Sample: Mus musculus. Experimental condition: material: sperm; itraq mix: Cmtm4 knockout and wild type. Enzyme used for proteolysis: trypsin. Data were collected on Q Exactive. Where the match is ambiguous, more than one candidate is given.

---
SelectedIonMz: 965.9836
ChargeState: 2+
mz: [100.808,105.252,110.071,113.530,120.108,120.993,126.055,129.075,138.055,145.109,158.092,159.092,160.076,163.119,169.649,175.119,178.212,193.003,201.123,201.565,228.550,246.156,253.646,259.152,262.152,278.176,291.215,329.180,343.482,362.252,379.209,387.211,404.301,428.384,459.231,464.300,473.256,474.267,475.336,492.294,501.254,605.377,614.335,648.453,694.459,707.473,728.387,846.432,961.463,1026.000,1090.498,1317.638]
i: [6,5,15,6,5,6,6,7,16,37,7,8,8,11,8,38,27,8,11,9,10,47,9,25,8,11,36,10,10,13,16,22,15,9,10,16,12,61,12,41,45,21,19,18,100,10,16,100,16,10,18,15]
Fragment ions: y1 +R 175.119 | y2 +A 246.156 | y4 +VE 474.267 | y8 846.432 | y9 +N[Deamidated] 961.463 | y10 +E 1090.498 | y12 +NL 1317.638 | b1 +[iTRAQ4plex]-N 259.152 | b2 +Q 387.211 | b3 +N 501.254 | b4 +I 614.335 | b5 +N 728.387 | y1-NH3 158.092 | a3 473.256 | int(SL) 201.123 | cleaved tag 145.109
ID: [iTRAQ4plex]-NQNINLEN[Deamidated]SLGDVEAR (99%)
Elemental formula: C76[13C]3H131N24[15N]O31; Precursor error: +0.7 ppm; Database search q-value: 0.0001; Protein match: Keratin, type I cytoskeletal 18 (Krt18, P05784); Protein positions: 308-323; Species: Mus musculus; Order taken from the database: S9-D12, V13-E14